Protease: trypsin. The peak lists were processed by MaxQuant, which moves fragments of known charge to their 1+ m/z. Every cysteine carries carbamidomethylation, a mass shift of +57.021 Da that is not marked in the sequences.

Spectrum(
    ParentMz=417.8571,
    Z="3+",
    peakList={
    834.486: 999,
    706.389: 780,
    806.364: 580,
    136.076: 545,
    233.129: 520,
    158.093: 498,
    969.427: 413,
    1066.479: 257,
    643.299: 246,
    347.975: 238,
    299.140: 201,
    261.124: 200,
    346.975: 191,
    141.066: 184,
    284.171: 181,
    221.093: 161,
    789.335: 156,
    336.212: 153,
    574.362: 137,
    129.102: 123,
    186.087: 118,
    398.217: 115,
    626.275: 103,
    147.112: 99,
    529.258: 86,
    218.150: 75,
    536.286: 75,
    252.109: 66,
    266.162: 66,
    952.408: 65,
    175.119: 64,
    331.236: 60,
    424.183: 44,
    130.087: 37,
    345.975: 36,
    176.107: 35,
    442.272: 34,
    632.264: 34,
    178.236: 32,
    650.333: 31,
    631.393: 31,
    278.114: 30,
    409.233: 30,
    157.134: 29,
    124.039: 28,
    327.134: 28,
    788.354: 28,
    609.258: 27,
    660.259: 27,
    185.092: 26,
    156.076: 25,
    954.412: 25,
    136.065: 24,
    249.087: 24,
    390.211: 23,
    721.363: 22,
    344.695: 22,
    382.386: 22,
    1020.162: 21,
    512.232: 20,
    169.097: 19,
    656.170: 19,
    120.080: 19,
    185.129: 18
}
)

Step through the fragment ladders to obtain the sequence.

Precursor record: m/z 417.8571 | charge 3+ | neutral mass 1250.549 Da.

We read the y series from the C-terminus, starting from water plus a proton (19.018):
y1 147.112: +128.094 = K
y2 284.171: +137.059 = H
y3 398.217: +114.046 = N
y4 529.258: +131.041 = M
y5 643.299: +114.041 = N
y6 806.364: +163.065 = Y
y7 969.427: +163.063 = Y
y8 1066.479: +97.052 = P
From the end of the y ladder to the whole peptide (MH+): 185.08 = perhaps A + N, or G + Q (order unknown)

Reading from the N-terminal end, the b series starts at a proton (1.007):
b2 186.087: +185.080 = perhaps A + N, or G + Q (order unknown)
b(n) 609.258: +423.171 = residues not identified by this step

That gives <185.080>PYYNMNHK; these steps do not settle the rest.

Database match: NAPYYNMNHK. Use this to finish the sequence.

- NA: calculated 185.080, observed 185.080
Whole peptide: calculated 1250.550 Da, measured 1250.549.

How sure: very high, 99%
Identified fragments:
* 129.10 = y1-H2O+
* 130.09 = y1-NH3+
* 136.08 = imm. Y
* 147.11 = y1+
* 158.09 = a2+
* 169.10 = internal-AP
* 186.09 = b2+
* 233.13 = internal-PY-CO
* 252.11 = internal-NH
* 261.12 = internal-PY
* 266.16 = y2-H2O+
* 278.11 = internal-YN
* 284.17 = y2+
* 299.14 = internal-YY-CO
* 327.13 = internal-YY
* 398.22 = y3+
* 512.23 = y4-NH3+
* 529.26 = y4+
* 609.26 = b5+
* 626.28 = y5-NH3+
* 643.30 = y5+
* 789.34 = y6-NH3+
* 806.36 = y6+
* 952.41 = y7-NH3+
* 969.43 = y7+
* 1066.48 = y8+